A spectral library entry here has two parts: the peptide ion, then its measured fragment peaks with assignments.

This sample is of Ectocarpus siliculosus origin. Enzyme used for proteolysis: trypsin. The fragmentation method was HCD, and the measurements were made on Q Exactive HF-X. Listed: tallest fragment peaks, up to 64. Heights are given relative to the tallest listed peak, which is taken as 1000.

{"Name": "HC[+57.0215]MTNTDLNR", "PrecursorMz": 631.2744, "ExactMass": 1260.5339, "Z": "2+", "moz": [102.056, 110.072, 112.051, 112.087, 115.087, 124.938, 129.103, 130.087, 131.082, 133.043, 136.076, 138.066, 147.113, 155.093, 157.109, 158.093, 159.077, 159.101, 173.129, 175.102, 175.119, 185.129, 200.103, 215.791, 216.080, 257.165, 258.146, 264.084, 270.102, 272.135, 274.188, 281.070, 292.079, 298.097, 302.257, 320.118, 332.194, 388.184, 389.215, 402.246, 411.127, 429.136, 476.224, 499.770, 512.172, 517.267, 531.766, 553.731, 562.742, 567.371, 613.342, 613.757, 614.352, 618.319, 622.269, 622.763, 732.363, 815.401, 833.412, 860.300, 964.450, 973.392, 1107.455, 1124.481], "abundance": [26, 1000, 41, 50, 20, 20, 102, 25, 38, 30, 22, 68, 57, 234, 26, 36, 38, 21, 21, 23, 329, 23, 24, 69, 45, 21, 32, 23, 85, 24, 24, 78, 24, 480, 22, 63, 51, 32, 22, 203, 80, 43, 20, 21, 23, 26, 76, 21, 32, 20, 39, 22, 58, 34, 129, 73, 89, 20, 202, 58, 427, 20, 24, 458], "ann": ["", "imm. H", "", "imm. R-NH3", "", "", "", "", "", "imm. C(cam)", "", "", "", "", "y1-H2O", "y1-NH3", "", "", "", "", "y1", "", "", "", "", "", "", "internal C[+57.0215]M-CO", "a2", "y2-NH3", "", "", "internal C[+57.0215]M", "b2", "", "", "", "", "", "y3", "b3-H2O", "b3", "", "", "b4-H2O", "y4", "", "", "y9^2", "", "", "", "", "y5", "parent-H2O^2", "parent-NH3^2", "y6", "y7-H2O", "y7", "b7", "y8", "b8", "y9-NH3", "y9"]}
Estimated probability: 99%

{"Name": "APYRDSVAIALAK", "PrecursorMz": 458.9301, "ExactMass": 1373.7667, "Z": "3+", "moz": [101.071, 102.056, 104.053, 115.087, 120.081, 123.117, 129.102, 130.087, 136.076, 141.102, 143.081, 143.118, 147.113, 157.134, 162.076, 171.113, 173.129, 175.120, 183.113, 185.129, 185.165, 197.129, 200.139, 201.123, 214.155, 215.085, 215.139, 216.123, 218.150, 242.136, 242.186, 244.166, 256.165, 275.207, 284.186, 298.205, 331.235, 345.683, 350.229, 381.200, 388.292, 402.272, 416.261, 435.249, 441.259, 449.262, 453.260, 481.260, 487.259, 501.375, 515.356, 555.276, 575.315, 586.390, 602.424, 603.845, 643.416, 652.370, 674.391, 690.320, 774.453, 789.387, 802.490, 860.423], "abundance": [30, 74, 101, 73, 85, 106, 275, 130, 72, 60, 40, 57, 227, 56, 93, 35, 32, 79, 39, 85, 52, 102, 29, 49, 34, 68, 63, 1000, 128, 43, 31, 34, 33, 29, 89, 59, 61, 58, 30, 64, 36, 98, 30, 56, 34, 61, 29, 57, 31, 30, 110, 37, 53, 85, 61, 67, 70, 77, 52, 49, 53, 56, 41, 31], "ann": ["", "", "", "", "", "", "y1-H2O", "y1-NH3", "imm. Y", "a2", "", "", "y1", "", "", "", "", "", "", "", "", "", "y2-H2O", "y2-NH3", "", "", "", "", "y2", "", "", "", "internal AIA", "", "", "", "y3", "", "", "", "", "y4", "", "y12^3", "", "", "", "", "b9^2", "", "y5", "", "", "y6", "", "y11^2", "", "y12^2", "", "b6", "", "b7", "", "b8"]}
Estimated probability: 99%

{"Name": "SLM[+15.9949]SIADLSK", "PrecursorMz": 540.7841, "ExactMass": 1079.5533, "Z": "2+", "moz": [81.071, 84.081, 86.097, 102.055, 120.081, 123.117, 129.102, 130.086, 136.076, 143.094, 145.097, 147.113, 166.159, 173.093, 173.129, 175.119, 180.102, 183.149, 184.134, 184.170, 201.124, 202.107, 215.116, 216.123, 234.145, 235.075, 245.149, 246.132, 250.154, 251.103, 265.160, 284.187, 284.683, 325.722, 334.727, 341.244, 346.149, 347.229, 348.158, 356.704, 367.262, 379.244, 384.736, 387.188, 391.743, 406.749, 408.727, 425.775, 426.274, 460.289, 462.253, 485.286, 526.326, 528.331, 533.291, 548.342, 567.364, 585.374, 646.374, 699.407, 729.416, 733.409, 816.445, 880.443], "abundance": [114, 178, 391, 50, 96, 614, 219, 60, 80, 86, 70, 135, 84, 65, 1000, 82, 47, 49, 137, 114, 297, 752, 84, 448, 122, 67, 100, 125, 159, 99, 53, 247, 428, 124, 155, 58, 89, 113, 91, 97, 62, 48, 82, 57, 83, 101, 66, 55, 105, 47, 76, 255, 73, 62, 198, 51, 62, 50, 83, 52, 47, 277, 118, 156], "ann": ["", "imm. K-NH3", "imm. L/I", "", "", "", "y1-H2O", "y1-NH3", "", "", "", "y1", "", "", "a2", "", "", "", "", "", "b2", "", "", "", "y2", "", "", "", "", "", "", "", "", "", "", "", "", "y3", "b3", "", "", "", "", "internal SIAD", "", "", "", "", "", "", "y4", "", "", "", "y5", "", "", "", "y6", "", "", "y7", "y8-CH4SO", "y8"]}
Estimated probability: 99%

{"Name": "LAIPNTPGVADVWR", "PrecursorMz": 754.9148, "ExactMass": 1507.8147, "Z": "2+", "moz": [110.072, 115.087, 120.081, 123.117, 129.102, 130.087, 136.076, 143.118, 147.113, 155.082, 157.134, 158.093, 159.092, 167.082, 171.113, 173.092, 173.129, 175.119, 183.113, 183.149, 184.107, 185.093, 185.129, 185.165, 201.123, 202.108, 211.145, 212.103, 215.139, 216.098, 223.108, 226.118, 228.135, 229.120, 231.115, 249.124, 269.124, 285.157, 295.141, 298.212, 313.151, 361.198, 373.149, 401.215, 426.234, 450.242, 460.267, 491.759, 500.764, 548.781, 575.294, 597.308, 606.312, 646.333, 662.855, 734.378, 736.823, 745.401, 802.423, 899.473, 995.477, 1000.524, 1114.565, 1211.617], "abundance": [121, 47, 349, 63, 267, 63, 295, 56, 127, 79, 115, 42, 85, 45, 48, 57, 56, 233, 43, 53, 53, 46, 469, 42, 113, 83, 54, 570, 57, 100, 43, 45, 46, 42, 81, 120, 59, 67, 76, 58, 629, 45, 69, 52, 44, 173, 140, 254, 81, 44, 70, 229, 409, 158, 83, 44, 55, 53, 107, 1000, 43, 188, 136, 687], "ann": ["", "", "", "", "", "", "", "internal VA-CO", "", "internal PG", "a2", "y1-NH3", "imm. W", "", "internal VA", "", "", "y1", "", "internal IP-CO", "internal PN-CO", "", "b2", "", "", "", "internal IP", "internal PN", "", "internal NT", "", "", "internal GVA", "", "", "", "", "", "internal PNT-H2O", "b3", "internal PNT", "y2", "", "", "internal IPNT", "y8^2", "y3", "y9-H2O^2", "y9^2", "y10-H2O^2", "y4", "y11-H2O^2", "y11^2", "y5", "y12^2", "", "", "y6", "y7", "y8", "", "y9", "y10", "y11"]}
Estimated probability: 99%

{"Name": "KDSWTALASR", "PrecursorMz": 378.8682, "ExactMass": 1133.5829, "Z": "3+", "moz": [84.081, 86.097, 110.071, 112.087, 120.081, 129.103, 130.065, 130.087, 131.118, 136.076, 143.118, 147.113, 157.097, 157.134, 158.092, 159.092, 171.112, 173.092, 175.119, 183.113, 185.092, 185.129, 185.165, 199.181, 216.395, 221.030, 223.640, 225.123, 236.612, 242.149, 244.129, 245.126, 262.151, 272.169, 273.139, 278.088, 315.173, 316.164, 327.165, 329.698, 333.188, 403.212, 416.261, 429.246, 446.273, 471.219, 487.296, 497.320, 515.331, 516.326, 517.313, 518.307, 561.336, 584.346, 586.360, 587.352, 600.275, 618.281, 626.361, 643.393, 644.380, 658.386, 685.390, 689.334], "abundance": [307, 1000, 50, 47, 323, 277, 578, 90, 88, 92, 109, 111, 44, 136, 80, 56, 54, 63, 390, 46, 55, 115, 49, 93, 72, 132, 51, 49, 49, 83, 122, 167, 173, 47, 74, 64, 68, 128, 55, 397, 708, 62, 82, 113, 497, 150, 48, 77, 281, 53, 231, 45, 174, 46, 54, 50, 119, 44, 65, 80, 45, 70, 51, 72], "ann": ["imm. K-NH3", "imm. L/I", "", "imm. R-NH3", "", "", "", "", "", "", "", "", "", "internal AL-CO", "y1-NH3", "imm. W", "", "internal TA", "y1", "", "", "internal AL", "", "", "", "", "y4^2", "", "", "", "b2", "y2-NH3", "y2", "", "", "", "y3-H2O", "y3-NH3", "", "", "y3", "", "", "y4-NH3", "y4", "", "", "", "", "", "y5", "", "", "", "", "", "b5-H2O", "b5", "", "", "", "", "", ""]}
Estimated probability: 99%